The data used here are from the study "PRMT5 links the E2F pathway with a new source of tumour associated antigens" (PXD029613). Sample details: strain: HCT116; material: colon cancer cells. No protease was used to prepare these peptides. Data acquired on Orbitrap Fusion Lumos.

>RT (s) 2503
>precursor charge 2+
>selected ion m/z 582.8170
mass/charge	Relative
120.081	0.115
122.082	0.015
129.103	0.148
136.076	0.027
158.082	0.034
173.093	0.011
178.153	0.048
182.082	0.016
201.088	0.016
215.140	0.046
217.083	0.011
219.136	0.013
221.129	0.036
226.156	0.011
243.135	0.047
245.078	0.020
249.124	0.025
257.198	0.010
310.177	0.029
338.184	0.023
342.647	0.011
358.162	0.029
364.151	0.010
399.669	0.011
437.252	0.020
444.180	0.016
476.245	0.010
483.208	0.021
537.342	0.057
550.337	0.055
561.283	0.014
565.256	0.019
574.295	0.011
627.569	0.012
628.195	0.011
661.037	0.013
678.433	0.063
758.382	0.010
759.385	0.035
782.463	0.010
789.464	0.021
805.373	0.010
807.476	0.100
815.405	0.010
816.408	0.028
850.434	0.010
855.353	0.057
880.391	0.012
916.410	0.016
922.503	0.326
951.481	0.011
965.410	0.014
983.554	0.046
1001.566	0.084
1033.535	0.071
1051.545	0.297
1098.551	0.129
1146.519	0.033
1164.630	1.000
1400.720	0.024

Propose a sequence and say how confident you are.
IEDEKLVRY
Certainty: very strong, 99%

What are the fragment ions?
{"136.076": "Imm-Y", "182.082": "y(1)", "215.140": "a(2)", "243.135": "b(2)", "338.184": "y(2)", "358.162": "b(3)", "437.252": "y(3)", "550.337": "y(4)", "678.433": "y(5)", "789.464": "y(6)-H2O", "807.476": "y(6)", "922.503": "y(7)", "983.554": "b(8)", "1033.535": "y(8)-H2O", "1051.545": "y(8)", "1164.630": "p"}

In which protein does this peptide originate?
Branched-chain alpha-ketoacid dehydrogenase kinase (BCKDK, O14874), residues 180 to 188.